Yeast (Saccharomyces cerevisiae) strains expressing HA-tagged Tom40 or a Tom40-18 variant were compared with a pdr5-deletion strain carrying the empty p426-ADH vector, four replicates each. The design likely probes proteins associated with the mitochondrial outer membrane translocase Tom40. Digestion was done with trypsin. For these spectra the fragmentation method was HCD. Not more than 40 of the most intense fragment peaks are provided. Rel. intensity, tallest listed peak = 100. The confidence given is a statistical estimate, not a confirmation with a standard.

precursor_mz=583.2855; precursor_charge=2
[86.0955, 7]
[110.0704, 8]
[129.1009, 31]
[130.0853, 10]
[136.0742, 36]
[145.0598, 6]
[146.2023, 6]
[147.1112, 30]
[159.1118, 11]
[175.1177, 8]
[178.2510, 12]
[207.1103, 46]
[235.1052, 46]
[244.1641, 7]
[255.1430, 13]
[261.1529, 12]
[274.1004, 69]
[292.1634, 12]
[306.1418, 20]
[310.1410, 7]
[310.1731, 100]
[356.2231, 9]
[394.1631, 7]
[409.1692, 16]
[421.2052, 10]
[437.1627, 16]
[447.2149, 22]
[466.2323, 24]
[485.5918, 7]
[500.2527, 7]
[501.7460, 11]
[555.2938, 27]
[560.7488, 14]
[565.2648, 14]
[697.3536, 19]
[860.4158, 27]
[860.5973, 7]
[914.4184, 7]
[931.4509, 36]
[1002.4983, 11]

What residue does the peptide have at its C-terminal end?
K = lysine.

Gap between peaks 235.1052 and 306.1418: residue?
The gap comes to 71.0366. The residue that fits is alanine (A), residue mass 71.0371.

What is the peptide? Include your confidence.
{"YAAYLHGENK": 0.99}

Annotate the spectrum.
{"147.1112": "y1 +K", "261.1529": "y2 +N", "447.2149": "y4 +GE", "697.3536": "y6 +LH", "860.4158": "y7 +Y", "931.4509": "y8 +A", "466.2323": "y8^2", "1002.4983": "y9 +A", "501.7460": "y9^2", "235.1052": "b2 +YA", "306.1418": "b3 +A", "129.1009": "y1-18", "130.0853": "y1-17", "914.4184": "y8-17", "207.1103": "a2", "86.0955": "immonium L/I", "110.0704": "immonium H", "136.0742": "immonium Y"}

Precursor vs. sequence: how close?
Computed m/z 583.2855, giving +0.1 ppm error.

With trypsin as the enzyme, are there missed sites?
None.

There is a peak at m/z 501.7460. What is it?
mz=501.7460; ion=y9^2; description=the last 9 residues (AAYLHGENK), charge 2+

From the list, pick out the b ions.
b2 and b3.